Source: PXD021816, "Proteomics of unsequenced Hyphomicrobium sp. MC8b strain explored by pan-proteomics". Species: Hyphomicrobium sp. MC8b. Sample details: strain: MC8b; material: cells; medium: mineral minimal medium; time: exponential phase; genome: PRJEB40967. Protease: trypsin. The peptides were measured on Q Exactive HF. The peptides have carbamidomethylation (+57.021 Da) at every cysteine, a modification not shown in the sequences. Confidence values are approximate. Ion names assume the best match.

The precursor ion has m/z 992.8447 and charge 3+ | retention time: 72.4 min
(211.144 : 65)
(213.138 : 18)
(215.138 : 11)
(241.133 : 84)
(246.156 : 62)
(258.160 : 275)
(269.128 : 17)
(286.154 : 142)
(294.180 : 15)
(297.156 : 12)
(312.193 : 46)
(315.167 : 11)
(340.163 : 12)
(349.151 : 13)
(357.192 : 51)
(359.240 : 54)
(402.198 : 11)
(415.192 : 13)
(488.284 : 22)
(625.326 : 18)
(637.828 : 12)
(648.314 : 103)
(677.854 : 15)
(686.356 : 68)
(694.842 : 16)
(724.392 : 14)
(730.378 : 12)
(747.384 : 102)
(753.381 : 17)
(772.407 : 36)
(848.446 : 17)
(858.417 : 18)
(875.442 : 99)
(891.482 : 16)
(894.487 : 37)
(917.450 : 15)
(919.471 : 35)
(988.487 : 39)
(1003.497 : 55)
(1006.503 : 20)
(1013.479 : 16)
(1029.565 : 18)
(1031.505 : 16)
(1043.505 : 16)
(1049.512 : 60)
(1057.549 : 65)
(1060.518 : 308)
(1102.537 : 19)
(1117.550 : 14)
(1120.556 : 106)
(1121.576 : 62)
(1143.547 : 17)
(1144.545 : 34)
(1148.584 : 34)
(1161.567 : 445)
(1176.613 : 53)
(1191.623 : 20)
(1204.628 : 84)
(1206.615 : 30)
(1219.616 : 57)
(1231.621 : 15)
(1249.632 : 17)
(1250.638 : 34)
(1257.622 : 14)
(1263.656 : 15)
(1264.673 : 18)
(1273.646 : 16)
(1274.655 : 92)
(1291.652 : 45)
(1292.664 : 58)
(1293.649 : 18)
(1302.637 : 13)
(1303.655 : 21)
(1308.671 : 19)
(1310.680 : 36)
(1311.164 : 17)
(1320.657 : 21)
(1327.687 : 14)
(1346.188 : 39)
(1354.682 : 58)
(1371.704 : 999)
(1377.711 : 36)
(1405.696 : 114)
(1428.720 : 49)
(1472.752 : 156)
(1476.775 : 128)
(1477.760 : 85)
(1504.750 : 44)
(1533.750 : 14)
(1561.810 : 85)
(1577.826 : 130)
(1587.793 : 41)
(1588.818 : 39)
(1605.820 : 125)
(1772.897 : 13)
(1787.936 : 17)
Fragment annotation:
mz,ion
246.156,y2
359.240,y3
488.284,y4
648.314,y5
747.384,y6
875.442,y7
1003.497,y8
1060.518,y9
1161.567,y10
1274.655,y11
637.828,y11^2+
1371.704,y12
686.356,y12^2+
1472.752,y13
1772.897,y16
1310.680,y23^2+
1346.188,y24^2+
286.154,b2
357.192,b3
894.487,b8
1057.549,b9
1204.628,b10
1291.652,b11
1405.696,b12
1504.750,b13
1605.820,b14
858.417,y7-NH3
1043.505,y9-NH3
1143.547,y10-H2O
1144.545,y10-NH3
1257.622,y11-NH3
1354.682,y12-NH3
1273.646,b11-H2O
694.842,b12-NH3^2+
1587.793,b14-H2O
258.160,a2
1029.565,a9
1263.656,a11
1377.711,a12
1476.775,a13
1577.826,a14
211.144,int(PI)
215.138,int(IT)
294.180,int(TPI-H2O)
297.156,int(NVT-H2O)
312.193,int(TPI)
315.167,int(NVT)
349.151,int(GQY)
402.198,int(SNVT)
415.192,int(TGQQ)
625.326,int(PITGQQ)
1292.664,b11 isotope
Putative IDs: {"WVAPVRGQYFSNVTPITGQQVCEIAR": "99%"}
PTMs: only the fixed ones; Mass error: +1.6 ppm; Bond coverage: 19 of 25; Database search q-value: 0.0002; From protein: Aldehyde dehydrogenase (SAMN04488557_0394, A0A1I7MV16); Position in protein: 27-52; Neutral mass: 2975.512 Da; Order not fixed by the main ion series: W1-V2, P4-Q8, A25-R26